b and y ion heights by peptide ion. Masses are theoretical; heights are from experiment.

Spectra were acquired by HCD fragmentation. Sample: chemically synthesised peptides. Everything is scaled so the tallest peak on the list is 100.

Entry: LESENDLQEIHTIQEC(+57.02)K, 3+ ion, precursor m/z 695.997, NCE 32
147.113 (rel. 16) = y1
243.134 (rel. 93) = b2
307.143 (rel. 52) = y2
330.166 (rel. 11) = b3
436.186 (rel. 20) = y3
458.221 (rel. 13) = y7++
459.209 (rel. 3) = b4
514.763 (rel. 4) = y8++
564.245 (rel. 29) = y4
579.285 (rel. 6) = y9++
643.314 (rel. 100) = y10++
677.329 (rel. 25) = y5
688.278 (rel. 4) = b6
699.856 (rel. 30) = y11++
757.369 (rel. 13) = y12++
778.376 (rel. 38) = y6
814.391 (rel. 33) = y13++
878.912 (rel. 8) = y14++
915.435 (rel. 71) = y7
922.428 (rel. 66) = y15++
929.421 (rel. 5) = b8
986.949 (rel. 13) = y16++
1028.519 (rel. 28) = y8
1157.562 (rel. 27) = y9
1285.620 (rel. 17) = y10
1398.705 (rel. 8) = y11
1409.654 (rel. 5) = b12

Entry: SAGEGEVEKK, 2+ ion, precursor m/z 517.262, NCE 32
147.113 (rel. 15) = y1
159.076 (rel. 57) = b2
216.098 (rel. 21) = b3
275.208 (rel. 23) = y2
345.140 (rel. 5) = b4
345.195 (rel. 2) = y6++
404.250 (rel. 9) = y3
409.716 (rel. 1) = y7++
438.227 (rel. 42) = y8++
473.746 (rel. 28) = y9++
503.319 (rel. 13) = y4
531.205 (rel. 2) = b6
632.361 (rel. 5) = y5
689.383 (rel. 59) = y6
759.316 (rel. 1) = b8
818.425 (rel. 14) = y7
875.447 (rel. 100) = y8
946.484 (rel. 4) = y9

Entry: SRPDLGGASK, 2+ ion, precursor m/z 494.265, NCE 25
147.113 (rel. 97) = y1
234.145 (rel. 60) = y2
244.140 (rel. 38) = b2
305.182 (rel. 7) = y3
342.177 (rel. 10) = b7++
362.203 (rel. 5) = y4
372.698 (rel. 10) = y8++
377.696 (rel. 9) = b8++
419.225 (rel. 13) = y5
421.212 (rel. 17) = b9++
456.220 (rel. 96) = b4
532.309 (rel. 91) = y6
569.304 (rel. 15) = b5
683.347 (rel. 29) = b7
744.389 (rel. 82) = y8
754.384 (rel. 100) = b8
841.416 (rel. 78) = b9